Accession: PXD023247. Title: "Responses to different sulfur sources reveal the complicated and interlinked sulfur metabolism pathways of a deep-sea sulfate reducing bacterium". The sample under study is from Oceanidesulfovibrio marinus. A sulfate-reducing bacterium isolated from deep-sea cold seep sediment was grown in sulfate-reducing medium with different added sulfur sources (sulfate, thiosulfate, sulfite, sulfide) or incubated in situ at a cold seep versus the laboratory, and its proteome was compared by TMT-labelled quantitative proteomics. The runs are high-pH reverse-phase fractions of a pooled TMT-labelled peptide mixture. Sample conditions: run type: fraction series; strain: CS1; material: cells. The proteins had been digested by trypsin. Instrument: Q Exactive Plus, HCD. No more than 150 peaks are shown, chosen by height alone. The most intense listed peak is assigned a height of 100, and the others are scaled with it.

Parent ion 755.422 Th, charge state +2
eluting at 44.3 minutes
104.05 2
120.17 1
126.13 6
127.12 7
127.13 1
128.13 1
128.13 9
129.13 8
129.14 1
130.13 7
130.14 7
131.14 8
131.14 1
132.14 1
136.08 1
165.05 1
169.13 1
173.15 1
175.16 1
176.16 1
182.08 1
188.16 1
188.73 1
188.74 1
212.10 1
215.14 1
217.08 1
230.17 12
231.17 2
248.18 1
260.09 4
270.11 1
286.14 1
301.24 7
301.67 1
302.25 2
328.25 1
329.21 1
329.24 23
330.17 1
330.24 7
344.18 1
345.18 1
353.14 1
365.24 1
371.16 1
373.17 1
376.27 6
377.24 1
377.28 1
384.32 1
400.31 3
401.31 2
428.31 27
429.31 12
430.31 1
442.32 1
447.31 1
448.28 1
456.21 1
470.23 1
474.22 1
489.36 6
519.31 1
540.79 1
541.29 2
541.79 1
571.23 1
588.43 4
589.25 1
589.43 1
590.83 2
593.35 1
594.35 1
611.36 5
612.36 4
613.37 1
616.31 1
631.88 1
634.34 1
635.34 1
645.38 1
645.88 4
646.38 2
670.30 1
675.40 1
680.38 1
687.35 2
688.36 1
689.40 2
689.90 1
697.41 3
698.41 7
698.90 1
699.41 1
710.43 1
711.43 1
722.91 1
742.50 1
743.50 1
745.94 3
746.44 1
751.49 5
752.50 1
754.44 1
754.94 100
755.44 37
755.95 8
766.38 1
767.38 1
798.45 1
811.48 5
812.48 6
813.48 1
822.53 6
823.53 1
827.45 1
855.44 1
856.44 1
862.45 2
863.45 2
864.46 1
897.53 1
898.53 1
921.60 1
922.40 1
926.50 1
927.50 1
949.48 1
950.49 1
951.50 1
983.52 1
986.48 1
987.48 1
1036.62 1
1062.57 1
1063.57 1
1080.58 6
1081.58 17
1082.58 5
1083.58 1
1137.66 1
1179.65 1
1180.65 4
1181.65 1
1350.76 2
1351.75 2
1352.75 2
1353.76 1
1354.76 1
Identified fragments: 376.27 [y1 +K[TMT6plex]]; 489.36 [y2 +L]; 588.43 [y3 +V]; 751.49 [y4 +Y]; 822.53 [y5 +A]; 921.60 [y6 +V]; 1036.62 [y7 +D]; 1137.66 [y8 +T]; 260.09 [b3 +SGD]; 373.17 [b4 +L]; 474.22 [b5 +T]; 589.25 [b6 +D]; 922.40 [b9 +VAY]; 456.21 [b5-H2O]; 571.23 [b6-H2O]; 670.30 [b7-H2O]; 345.18 [a4]; 136.08 [imm Y]; 230.17 [intact tag]; 126.13 [reporter ion]; 127.12 [reporter ion]; 127.13 [reporter ion]; 128.13 [reporter ion]; 128.13 [reporter ion]; 129.13 [reporter ion]; 129.14 [reporter ion]; 130.13 [reporter ion]; 130.14 [reporter ion]; 131.14 [reporter ion]; 131.14 [reporter ion]; 132.14 [reporter ion isotope]; 231.17 [intact tag isotope]; 377.28 [y1 isotope]; 589.43 [y3 isotope]; 752.50 [y4 isotope]; 823.53 [y5 isotope]
Possible identities: {"SGDLTDVAYVLK[TMT6plex]": "almost certain, 99%"}
PTMs: a TMT 6/10/11-plex tag on K12 | Elemental formula: C65[13C]4H113N14[15N]O22 | Cleavages seen: 9 of 11 | Measured neutral mass: 1508.829 Da